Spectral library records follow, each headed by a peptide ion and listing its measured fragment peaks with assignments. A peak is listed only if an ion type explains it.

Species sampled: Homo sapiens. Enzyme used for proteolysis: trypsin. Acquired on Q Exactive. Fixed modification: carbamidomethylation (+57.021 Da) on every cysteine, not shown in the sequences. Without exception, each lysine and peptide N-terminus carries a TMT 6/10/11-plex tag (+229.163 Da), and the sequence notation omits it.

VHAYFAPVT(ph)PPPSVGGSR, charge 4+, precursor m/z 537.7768
110.071:73 immonium H
120.081:39 immonium F
136.075:76 immonium Y
167.081:20 int PS-H2O
169.133:24 int PV-CO
175.119:14 y1
185.092:14 int PS
197.128:13 int PV
230.170:100 cleaved tag
233.652:53 b2²⁺
269.170:36 b3²⁺
301.243:20 a1
329.238:45 b1
350.702:61 b4²⁺
376.194:12 y4
378.702:15 y8²⁺
424.236:53 b5²⁺
448.281:11 b2-H2O
459.754:43 b6²⁺
466.297:66 b2
475.263:16 y5
562.294:26 y6
659.345:77 y7
700.396:39 b4
756.397:60 y8
847.461:22 b5
918.501:25 b6
Reliability: firm

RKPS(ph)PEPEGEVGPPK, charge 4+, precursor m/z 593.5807
230.170:83 cleaved tag
237.168:9 y2²⁺
284.124:6 int PEG
285.694:16 y3²⁺
372.267:5 b2²⁺
376.275:30 y1
413.167:8 int EPEG
455.305:19 b4-H3PO4²⁺
473.328:100 y2
568.352:10 b6-H3PO4²⁺
570.380:14 y3
627.402:20 y4
709.911:8 b9-H3PO4²⁺
774.430:16 b10-H3PO4²⁺
909.604:6 b4-H3PO4
Reliability: firm

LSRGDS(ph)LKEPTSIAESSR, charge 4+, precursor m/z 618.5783
112.087:14 immonium R-NH3
158.092:18 y1-NH3
175.118:42 y1
230.169:100 cleaved tag
343.253:12 b1
349.182:27 y3
379.720:73 b5²⁺
414.231:31 b6-H3PO4²⁺
478.225:14 y4
549.261:37 y5
594.082:56 precursor-H3PO4⁴⁺
594.333:57 precursor-H3PO4⁴⁺ isotope
662.344:11 y6
749.376:24 y7
808.443:11 y13-H3PO4²⁺
850.423:13 y8
947.476:48 y9
Reliability: firm